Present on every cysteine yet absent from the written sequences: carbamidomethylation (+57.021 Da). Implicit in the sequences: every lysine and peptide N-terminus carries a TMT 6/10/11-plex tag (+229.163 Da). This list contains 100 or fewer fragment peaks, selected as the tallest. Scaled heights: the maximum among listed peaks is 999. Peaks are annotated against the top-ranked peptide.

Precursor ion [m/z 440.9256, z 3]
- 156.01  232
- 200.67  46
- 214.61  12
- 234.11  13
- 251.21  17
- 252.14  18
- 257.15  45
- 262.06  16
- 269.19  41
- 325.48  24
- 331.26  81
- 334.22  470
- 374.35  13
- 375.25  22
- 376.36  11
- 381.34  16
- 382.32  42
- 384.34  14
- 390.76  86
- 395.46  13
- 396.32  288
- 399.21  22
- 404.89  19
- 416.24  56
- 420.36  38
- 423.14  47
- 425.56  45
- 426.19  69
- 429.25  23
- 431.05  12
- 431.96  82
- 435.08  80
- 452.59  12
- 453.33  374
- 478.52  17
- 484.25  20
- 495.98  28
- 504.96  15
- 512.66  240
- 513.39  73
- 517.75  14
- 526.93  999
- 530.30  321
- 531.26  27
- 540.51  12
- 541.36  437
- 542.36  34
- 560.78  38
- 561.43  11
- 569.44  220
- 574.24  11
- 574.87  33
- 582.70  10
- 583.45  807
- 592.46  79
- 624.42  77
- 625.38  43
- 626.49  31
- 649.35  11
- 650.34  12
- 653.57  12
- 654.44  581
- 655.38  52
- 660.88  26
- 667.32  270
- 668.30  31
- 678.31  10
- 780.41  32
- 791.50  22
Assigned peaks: 156.01 [y1 +H]; 269.19 [y2 +L]; 416.24 [y3 +F]; 530.30 [y4 +N]; 667.32 [y5 +H]; 334.22 [y5++]; 780.41 [y6 +L]; 390.76 [y6++]; 495.98 [y8++ +PL]; 331.26 [b1 +T]; 541.36 [b3 +PL]; 654.44 [b4 +L]; 791.50 [b5 +H]; 396.32 [b5++]; 453.33 [b6++ +N]; 526.93 [b7++ +F]; 583.45 [b8++ +L]; 513.39 [a3]; 531.26 [y4 13C]; 542.36 [b3 13C]; 655.38 [b4 13C]; 668.30 [y5 13C]
Hits: {"TPLLHNFLH": 0.99}
Modified residues: only the fixed ones
Molecular formula: C60[13C]4H98N15[15N]O14
Theoretical neutral mass: 1319.7553 Da
Precursor error: -0.2 ppm
Backbone bonds with an ion: 7 of 8
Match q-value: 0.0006
Species: Homo sapiens
Precursor neutral mass: 1319.755 Da

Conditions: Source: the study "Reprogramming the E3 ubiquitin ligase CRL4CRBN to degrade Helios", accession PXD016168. Organism(s): Homo sapiens. Sample conditions: run type: fraction series; strain: Jurkat; material: cells; health: T-cell acute lymphoblastic leukemia cell line; time: 4 hours; tmt channels: vehicle (DMSO) x3, ALV1 1 µM, ALV2 1 µM; fraction: 7. Proteins were digested with trypsin. Setup: Orbitrap Fusion Lumos, CID. Fragment tolerance: 0.5 m/z.